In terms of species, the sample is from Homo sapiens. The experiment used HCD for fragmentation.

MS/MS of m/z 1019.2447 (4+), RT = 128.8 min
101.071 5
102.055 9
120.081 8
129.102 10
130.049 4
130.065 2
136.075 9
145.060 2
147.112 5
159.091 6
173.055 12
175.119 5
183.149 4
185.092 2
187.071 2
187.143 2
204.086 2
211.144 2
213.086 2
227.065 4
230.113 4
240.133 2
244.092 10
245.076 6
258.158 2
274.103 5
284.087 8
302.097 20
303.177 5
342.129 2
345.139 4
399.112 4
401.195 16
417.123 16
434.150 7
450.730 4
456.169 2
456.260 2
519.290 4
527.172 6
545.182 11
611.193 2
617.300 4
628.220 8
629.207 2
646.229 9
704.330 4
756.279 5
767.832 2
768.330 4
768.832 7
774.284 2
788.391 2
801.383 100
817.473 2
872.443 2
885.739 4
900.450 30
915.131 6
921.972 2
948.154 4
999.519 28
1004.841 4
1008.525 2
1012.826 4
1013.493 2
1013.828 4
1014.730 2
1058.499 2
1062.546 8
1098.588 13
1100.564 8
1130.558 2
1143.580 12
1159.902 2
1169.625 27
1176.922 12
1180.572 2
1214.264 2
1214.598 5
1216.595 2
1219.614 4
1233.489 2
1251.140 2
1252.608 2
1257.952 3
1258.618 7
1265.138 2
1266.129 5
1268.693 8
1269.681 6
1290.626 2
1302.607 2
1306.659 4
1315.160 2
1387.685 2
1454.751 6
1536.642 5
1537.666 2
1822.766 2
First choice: DGEDQTQDTELVETRPAGDGTFQKWVAVVVPSGQEQR via the M+1 peak, probable, 90%
Mods: none
Molecular formula: C173H270N50O64
Explained intensity: 69%
Observed mass: 4072.950 Da (M+1 peak)
Order not shown by the fragments: D1-G2, D8-D19, G20-W25, G33-E35
Explained peaks:
175.119  y1
303.177  y2
617.300  y5
704.330  y6
801.383  y7
401.195  y7++
900.450  y8
450.730  y8++
999.519  y9
1098.588  y10
1169.625  y11
1268.693  y12
1008.525  y18++
1100.564  y30+++
1176.922  y32+++
1219.614  y33+++
1257.952  y34+++
173.055  b2
302.097  b3
417.123  b4
545.182  b5
646.229  b6
774.284  b7
1058.499  b29+++
284.087  b3-H2O
399.112  b4-H2O
527.172  b5-H2O
628.220  b6-H2O
629.207  b6-NH3
756.279  b7-H2O
145.060  a2
274.103  a3
1014.730  prec-NH3++++
185.092  int(PS)
187.071  int(GE)
227.065  int(ED-H2O)
230.113  int(QT)
244.092  int(DQ)
245.076  int(ED)
345.139  int(DQT)
456.260  int(WVAV)
101.071  imm. Q
102.055  imm. E
120.081  imm. F
159.091  imm. W